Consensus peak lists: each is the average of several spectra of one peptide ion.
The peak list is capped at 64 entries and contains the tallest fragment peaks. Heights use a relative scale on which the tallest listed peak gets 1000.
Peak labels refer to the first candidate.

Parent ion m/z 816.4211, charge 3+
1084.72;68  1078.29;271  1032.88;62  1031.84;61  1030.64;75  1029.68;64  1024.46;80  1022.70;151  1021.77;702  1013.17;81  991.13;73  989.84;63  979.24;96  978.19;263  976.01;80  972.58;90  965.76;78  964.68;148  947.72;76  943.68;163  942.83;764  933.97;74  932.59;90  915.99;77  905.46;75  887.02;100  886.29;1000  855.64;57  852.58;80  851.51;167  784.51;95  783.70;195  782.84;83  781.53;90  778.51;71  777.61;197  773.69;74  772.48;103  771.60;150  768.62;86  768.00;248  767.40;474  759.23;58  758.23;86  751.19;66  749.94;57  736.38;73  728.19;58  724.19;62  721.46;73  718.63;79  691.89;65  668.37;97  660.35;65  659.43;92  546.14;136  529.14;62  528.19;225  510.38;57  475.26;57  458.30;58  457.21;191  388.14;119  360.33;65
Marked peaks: b3-H2O+ at 388.14, b4-H2O+ at 475.26, b6-H2O+ at 659.43, y15++ at 771.60, y17++ at 886.29, y18++ at 942.83, y19++ at 978.19, y20++ at 1021.77, y21++ at 1078.29
Rank 1: EYISAIDNAIAALGDVVLM(+15.99)HTSK [90%]
PTMs: oxidation on M19; Calculated mass: 2446.2414 Da; Bond coverage: 6 of 22; Order not fixed by the main ion series: E1-Y2, D7-N8, A9-K23

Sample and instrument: This sample is of Plasmodium falciparum origin. The fragmentation method was CID. Fragment m/z values are accurate only to about 0.5.